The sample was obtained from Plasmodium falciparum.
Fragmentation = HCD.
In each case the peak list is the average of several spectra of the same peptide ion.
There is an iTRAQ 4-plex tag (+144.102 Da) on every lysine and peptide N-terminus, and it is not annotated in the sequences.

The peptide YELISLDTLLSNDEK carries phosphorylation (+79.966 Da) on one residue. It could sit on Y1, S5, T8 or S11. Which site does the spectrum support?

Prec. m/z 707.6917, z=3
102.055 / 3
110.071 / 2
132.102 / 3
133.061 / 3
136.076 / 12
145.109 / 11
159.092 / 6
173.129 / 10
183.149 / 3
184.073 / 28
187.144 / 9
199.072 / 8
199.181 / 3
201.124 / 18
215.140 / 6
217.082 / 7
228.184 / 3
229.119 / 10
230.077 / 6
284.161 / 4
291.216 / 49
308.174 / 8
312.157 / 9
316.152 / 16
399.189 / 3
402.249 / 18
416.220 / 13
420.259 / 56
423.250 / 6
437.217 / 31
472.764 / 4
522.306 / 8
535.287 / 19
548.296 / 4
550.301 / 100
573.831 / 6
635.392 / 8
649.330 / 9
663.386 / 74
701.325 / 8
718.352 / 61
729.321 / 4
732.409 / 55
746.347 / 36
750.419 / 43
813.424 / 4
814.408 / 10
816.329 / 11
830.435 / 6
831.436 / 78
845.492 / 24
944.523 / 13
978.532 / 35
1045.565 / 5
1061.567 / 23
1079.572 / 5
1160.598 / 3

S11, not T8, is consistent with y(5) at 816.329 and b(8) at 1079.572. Putting the modification on S11 matches b(5) at 750.419, y(5) at 816.329 and b(7) at 978.532; putting it on S5 does not. The modification must be on S11, not on Y1, to fit b(3) at 550.301, b(4) at 663.386 and b(5) at 750.419. The residue carrying it is S11: YELISLDTLLS[Phospho]NDEK.

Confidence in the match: firm
Labelled peaks:
ion	m/z
immonium E	102.055
immonium Y	136.076
intact tag	145.109
int IS-CO	173.129
int TL-CO	187.144
int DT-H2O	199.072
int IS	201.124
int TL	215.140
int DT	217.082
int LD	229.119
int ND	230.077
y(1)	291.216
b(1)	308.174
int SLD	316.152
y(2)-H2O	402.249
y(6)-H3PO4++	416.220
y(2)	420.259
b(2)	437.217
y(7)-H3PO4++	472.764
a(3)	522.306
y(3)	535.287
b(3)	550.301
a(4)	635.392
y(4)	649.330
b(4)	663.386
y(5)-H3PO4	718.352
b(5)-H2O	732.409
b(5)	750.419
y(5)	816.329
y(6)-H3PO4	831.436
b(6)-H2O	845.492
y(7)-H3PO4	944.523
b(7)	978.532
y(8)-H3PO4	1045.565
b(8)-H2O	1061.567
b(8)	1079.572
y(9)-H3PO4	1160.598